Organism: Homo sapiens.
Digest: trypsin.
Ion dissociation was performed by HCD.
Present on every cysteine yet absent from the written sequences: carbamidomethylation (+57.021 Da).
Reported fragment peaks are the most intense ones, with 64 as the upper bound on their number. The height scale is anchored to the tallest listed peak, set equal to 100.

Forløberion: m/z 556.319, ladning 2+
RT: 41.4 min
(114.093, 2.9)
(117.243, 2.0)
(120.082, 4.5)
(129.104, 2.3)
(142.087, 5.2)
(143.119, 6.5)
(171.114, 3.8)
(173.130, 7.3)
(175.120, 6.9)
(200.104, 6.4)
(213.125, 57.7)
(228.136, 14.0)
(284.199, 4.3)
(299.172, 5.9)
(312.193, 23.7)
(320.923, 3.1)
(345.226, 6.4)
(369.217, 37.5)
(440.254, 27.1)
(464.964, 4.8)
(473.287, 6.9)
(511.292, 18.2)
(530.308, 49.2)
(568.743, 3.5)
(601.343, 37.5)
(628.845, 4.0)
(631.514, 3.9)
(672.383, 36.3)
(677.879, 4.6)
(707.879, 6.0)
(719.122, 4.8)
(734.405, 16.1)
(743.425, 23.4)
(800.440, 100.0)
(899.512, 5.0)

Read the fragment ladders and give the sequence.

The precursor at m/z 556.319 with charge 2+ has a neutral mass of 1110.623 Da.

y series, C-terminal residue first, counted from water plus a proton (19.018):
y1 175.120: +156.102 = R
y3 345.226: +170.106 = possibly A + V, or G + L/I (order not shown)
y(n) 473.287: +128.061 = possibly Q, or A + G (order not shown)
y(n) 530.308: +57.021 = G
y(n) 601.343: +71.035 = A
y(n) 672.383: +71.040 = A
y(n) 743.425: +71.042 = A
y(n) 800.440: +57.015 = G
y(n) 899.512: +99.072 = V
MH+ exceeds the last y ion by 212.12, corresponding to residues left unassigned

Reading the b ions from the N-terminus, with a proton (1.007) as the start:
b1 142.087: +141.080 = V with the terminal +42.01
b2 213.125: +71.038 = A
b3 312.193: +99.068 = V
b4 369.217: +57.024 = G
b5 440.254: +71.037 = A
b6 511.292: +71.038 = A

That gives [Acetyl]-VAVGAAAG<128.061><170.106>R; these steps do not settle the rest.

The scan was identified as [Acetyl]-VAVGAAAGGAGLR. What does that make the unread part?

The gap of 128.061 is GA, calculated 128.059.
The gap of 170.106 is GL, calculated 170.106.
Its calculated mass is 1110.615 Da, and the precursor gives 1110.623.

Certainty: high, 99%
Assignments:
mz,ion
114.093,a1
142.087,b1
143.119,int. AV-CO
171.114,int. AV
175.120,y1
200.104,int. GAA
213.125,b2
228.136,int. AVG
284.199,a3
299.172,int. AVGA
312.193,b3
345.226,y3
369.217,b4
440.254,b5
473.287,y5
511.292,b6
530.308,y6
601.343,y7
672.383,y8
743.425,y9
800.440,y10
899.512,y11